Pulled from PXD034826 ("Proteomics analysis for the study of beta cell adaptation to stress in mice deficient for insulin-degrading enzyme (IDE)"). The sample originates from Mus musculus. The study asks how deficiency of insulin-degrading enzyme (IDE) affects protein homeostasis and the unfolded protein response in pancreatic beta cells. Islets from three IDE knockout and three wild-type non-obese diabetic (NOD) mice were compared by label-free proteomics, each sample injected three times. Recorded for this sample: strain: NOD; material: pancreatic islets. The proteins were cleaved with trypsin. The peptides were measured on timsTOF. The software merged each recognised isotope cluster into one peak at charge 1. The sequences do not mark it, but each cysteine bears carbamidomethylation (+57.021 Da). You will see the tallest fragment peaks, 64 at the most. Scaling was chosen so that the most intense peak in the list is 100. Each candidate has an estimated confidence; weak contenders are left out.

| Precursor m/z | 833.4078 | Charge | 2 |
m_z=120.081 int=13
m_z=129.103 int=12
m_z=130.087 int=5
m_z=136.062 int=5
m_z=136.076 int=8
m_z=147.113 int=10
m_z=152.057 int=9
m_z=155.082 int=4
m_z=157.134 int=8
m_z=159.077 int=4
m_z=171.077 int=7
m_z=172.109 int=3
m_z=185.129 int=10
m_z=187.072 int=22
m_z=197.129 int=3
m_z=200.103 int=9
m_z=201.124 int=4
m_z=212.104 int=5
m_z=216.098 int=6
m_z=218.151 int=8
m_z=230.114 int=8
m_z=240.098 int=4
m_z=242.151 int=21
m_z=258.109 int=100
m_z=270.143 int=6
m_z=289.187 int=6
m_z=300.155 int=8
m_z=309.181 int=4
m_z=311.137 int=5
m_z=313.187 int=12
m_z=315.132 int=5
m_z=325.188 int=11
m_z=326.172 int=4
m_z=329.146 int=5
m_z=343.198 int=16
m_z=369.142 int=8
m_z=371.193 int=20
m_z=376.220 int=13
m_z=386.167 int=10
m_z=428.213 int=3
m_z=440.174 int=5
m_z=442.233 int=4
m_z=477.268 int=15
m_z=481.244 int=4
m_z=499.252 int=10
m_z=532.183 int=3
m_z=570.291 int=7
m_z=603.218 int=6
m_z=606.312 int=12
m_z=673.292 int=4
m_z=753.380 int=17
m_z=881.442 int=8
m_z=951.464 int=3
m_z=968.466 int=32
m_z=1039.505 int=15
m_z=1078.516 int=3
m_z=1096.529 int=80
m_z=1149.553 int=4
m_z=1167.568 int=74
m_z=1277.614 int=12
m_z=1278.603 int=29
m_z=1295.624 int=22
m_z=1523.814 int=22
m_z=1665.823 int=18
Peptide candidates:
- ADALQAGASQFETSAAK - high, 99%
PTMs: none | Share of listed intensity explained: 82% | Backbone bonds with an ion: 15 of 16 | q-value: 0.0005 | Measured neutral mass: 1664.801 Da | Residues whose order the peaks leave open: A1-D2
Fragment matches:
120.081	imm. F
129.103	y1-H2O
130.087	y1-NH3
147.113	y1
157.134	internal-AL-CO
159.077	a2
172.109	internal-QA-CO
185.129	internal-AL
187.072	b2
200.103	internal-QA
201.124	y2-NH3
216.098	internal-SQ
218.151	y2
230.114	a3
240.098	b3-H2O
242.151	internal-LQ
258.109	b3
289.187	y3
300.155	internal-DAL
313.187	internal-ALQ
343.198	a4
371.193	b4
376.220	y4
428.213	internal-DALQ
477.268	y5
481.244	b5-H2O
499.252	b5
570.291	b6
606.312	y6
753.380	y7
881.442	y8
968.466	y9
1039.505	y10
1078.516	y11-H2O
1096.529	y11
1149.553	y12-H2O
1167.568	y12
1277.614	y13-H2O
1278.603	y13-NH3
1295.624	y13
1665.823	prec